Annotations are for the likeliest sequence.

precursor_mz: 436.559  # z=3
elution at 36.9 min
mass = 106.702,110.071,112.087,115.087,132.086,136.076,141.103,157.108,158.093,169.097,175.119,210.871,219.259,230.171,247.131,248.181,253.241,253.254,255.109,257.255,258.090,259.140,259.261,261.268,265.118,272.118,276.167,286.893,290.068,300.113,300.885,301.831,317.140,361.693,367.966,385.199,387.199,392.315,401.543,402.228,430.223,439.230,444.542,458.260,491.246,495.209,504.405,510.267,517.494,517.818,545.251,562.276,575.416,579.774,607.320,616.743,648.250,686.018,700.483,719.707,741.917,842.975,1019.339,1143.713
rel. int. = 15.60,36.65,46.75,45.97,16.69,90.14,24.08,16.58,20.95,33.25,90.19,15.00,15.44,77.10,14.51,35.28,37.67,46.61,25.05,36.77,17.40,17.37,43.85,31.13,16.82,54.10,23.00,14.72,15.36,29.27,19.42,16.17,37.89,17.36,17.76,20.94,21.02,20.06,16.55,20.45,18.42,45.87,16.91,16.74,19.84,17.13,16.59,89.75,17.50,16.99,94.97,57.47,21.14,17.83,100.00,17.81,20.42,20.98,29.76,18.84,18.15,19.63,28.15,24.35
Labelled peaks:
imm(R-NH3): 112.087
imm(Y): 136.076
y1-H2O: 157.108
y1-NH3: 158.093
y1: 175.119
y2-NH3: 259.140
y2: 276.167
b2-NH3: 300.113
b2: 317.140
a3: 402.228
b3: 430.223
y3: 439.230
y4: 510.267
b4: 545.251
y5: 607.320
Interpretation: RC[Carbamidomethyl]LDRPAYTR - almost certain, 99%
Mods: carbamidomethylation on C2 | Monoisotopic mass: 1306.6564 Da | Explained intensity: 38% | Bonds covered: 8 of 9 | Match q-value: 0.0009 | Observed mass: 1306.655 Da | Residues whose order the peaks leave open: R1-C2

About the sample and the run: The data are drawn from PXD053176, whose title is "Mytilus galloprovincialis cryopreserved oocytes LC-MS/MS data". The sample was prepared from Mytilus galloprovincialis. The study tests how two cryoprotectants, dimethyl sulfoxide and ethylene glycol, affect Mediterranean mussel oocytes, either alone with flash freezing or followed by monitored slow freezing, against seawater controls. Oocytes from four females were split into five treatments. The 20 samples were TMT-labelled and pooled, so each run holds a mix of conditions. Recorded for this sample: material: oocytes; multiplexed conditions: seawater control, DMSO 1.5 M, ethylene glycol 1.5 M, each cryoprotectant with flash freezing or monitored slow freezing; fraction: 2. Enzyme used for proteolysis: trypsin. Tandem mass spectra were obtained on LTQ Orbitrap Elite.